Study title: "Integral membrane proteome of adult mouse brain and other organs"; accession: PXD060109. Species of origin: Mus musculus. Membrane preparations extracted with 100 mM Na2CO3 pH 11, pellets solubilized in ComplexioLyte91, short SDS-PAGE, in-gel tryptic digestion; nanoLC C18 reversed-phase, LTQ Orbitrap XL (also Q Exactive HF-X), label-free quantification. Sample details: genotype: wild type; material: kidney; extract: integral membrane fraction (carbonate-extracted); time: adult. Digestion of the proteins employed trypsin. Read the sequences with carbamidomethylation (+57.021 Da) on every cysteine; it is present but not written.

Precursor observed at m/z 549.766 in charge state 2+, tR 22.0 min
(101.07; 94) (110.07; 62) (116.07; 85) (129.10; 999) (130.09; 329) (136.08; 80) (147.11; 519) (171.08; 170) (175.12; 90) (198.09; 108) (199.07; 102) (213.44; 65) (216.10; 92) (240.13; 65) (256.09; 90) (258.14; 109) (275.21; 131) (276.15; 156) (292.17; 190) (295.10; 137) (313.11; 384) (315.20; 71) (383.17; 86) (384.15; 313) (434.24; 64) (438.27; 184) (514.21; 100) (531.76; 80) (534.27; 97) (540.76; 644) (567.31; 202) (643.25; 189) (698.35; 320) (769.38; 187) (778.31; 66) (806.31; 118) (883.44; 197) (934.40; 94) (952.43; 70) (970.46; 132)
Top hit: QSNAMEYKK (confidence 0.99)
Molecular formula: C46H75N13O16S
Monoisotopic mass: 1097.5175 Da
Cleavages seen: 8 of 8
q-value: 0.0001
Protein match: Calnexin (Canx, P35564)
Order not fixed by the main ion series: none
Annotation: a1 = 101.07 | y1-H2O = 129.10 | y1-NH3 = 130.09 | Y immonium = 136.08 | y1 = 147.11 | b2-H2O = 198.09 | b2-NH3 = 199.07 | b2 = 216.10 | y2 = 275.21 | int YK = 292.17 | b3-NH3 = 313.11 | b4-H2O = 383.17 | b4-NH3 = 384.15 | y3 = 438.27 | b5-H2O = 514.21 | p-H2O^2 = 540.76 | y4 = 567.31 | b6-H2O = 643.25 | y5 = 698.35 | y6 = 769.38 | b7-H2O = 806.31 | y7 = 883.44 | b8-H2O = 934.40 | b8 = 952.43 | y8 = 970.46